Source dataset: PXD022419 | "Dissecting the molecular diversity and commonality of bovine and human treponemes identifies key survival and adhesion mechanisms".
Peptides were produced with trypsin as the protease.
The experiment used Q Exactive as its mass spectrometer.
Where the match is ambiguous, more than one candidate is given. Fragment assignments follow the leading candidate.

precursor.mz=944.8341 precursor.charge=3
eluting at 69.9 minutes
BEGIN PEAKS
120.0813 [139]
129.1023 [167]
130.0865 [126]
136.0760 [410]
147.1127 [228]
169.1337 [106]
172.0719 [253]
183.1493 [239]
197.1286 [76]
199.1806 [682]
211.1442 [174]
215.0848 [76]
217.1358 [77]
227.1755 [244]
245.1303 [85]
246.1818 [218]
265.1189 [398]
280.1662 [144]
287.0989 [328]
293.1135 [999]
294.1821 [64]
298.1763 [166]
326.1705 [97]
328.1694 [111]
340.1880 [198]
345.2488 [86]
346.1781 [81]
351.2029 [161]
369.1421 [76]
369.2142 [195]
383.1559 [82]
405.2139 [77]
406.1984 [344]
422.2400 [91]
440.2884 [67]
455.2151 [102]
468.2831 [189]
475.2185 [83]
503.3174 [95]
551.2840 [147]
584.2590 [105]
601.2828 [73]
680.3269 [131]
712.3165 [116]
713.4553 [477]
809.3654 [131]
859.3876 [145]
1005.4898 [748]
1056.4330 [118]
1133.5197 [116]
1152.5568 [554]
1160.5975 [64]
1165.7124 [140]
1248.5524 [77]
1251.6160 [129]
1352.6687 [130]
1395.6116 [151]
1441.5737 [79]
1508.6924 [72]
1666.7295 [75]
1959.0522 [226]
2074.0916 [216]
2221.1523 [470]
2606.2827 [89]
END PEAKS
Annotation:
m/z 147.1127: y1 +K
m/z 246.1818: y2 +V
m/z 345.2488: y3 +V
m/z 503.3174: y5 +SA
m/z 713.4553: y7 +PL
m/z 1165.7124: y11
m/z 1959.0522: y18
m/z 2074.0916: y19 +D
m/z 2221.1523: y20 +F
m/z 1160.5975: y21++ +V
m/z 2606.2827: y24 +NGD
m/z 227.1755: b2 +LL
m/z 129.1023: y1-H2O
m/z 130.0865: y1-NH3
m/z 199.1806: a2
m/z 280.1662: internal PLS-H2O
m/z 287.0989: internal NGD
m/z 298.1763: internal PLS
m/z 340.1880: internal PIE
m/z 369.2142: internal PLSA
m/z 468.2831: internal PLSAV
m/z 120.0813: imm(F)
m/z 136.0760: imm(Y)
Match: LLNGDVFDSSYDRGQPIEIPLSAVVK
Reliability: strong, 90%
Modifications: none | Precursor mass error: +3.5 ppm | Share of listed intensity explained: 43% | Bond coverage: 11 of 25 | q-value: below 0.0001 | Order taken from the database: N3-D5, S9-Q15, P16-I19, P20-L21, S22-A23
Further peaks fit a co-eluting peptide: YELMTVFPVEEEQFK (2+, m/z 944.96): b2 293.1135, y2 294.1821, b3 406.1984, y3 422.2400, y4 551.2840, y5 680.3269, y6 809.3654, y8 1005.4898, y9 1152.5568, y10 1251.6160, y11 1352.6687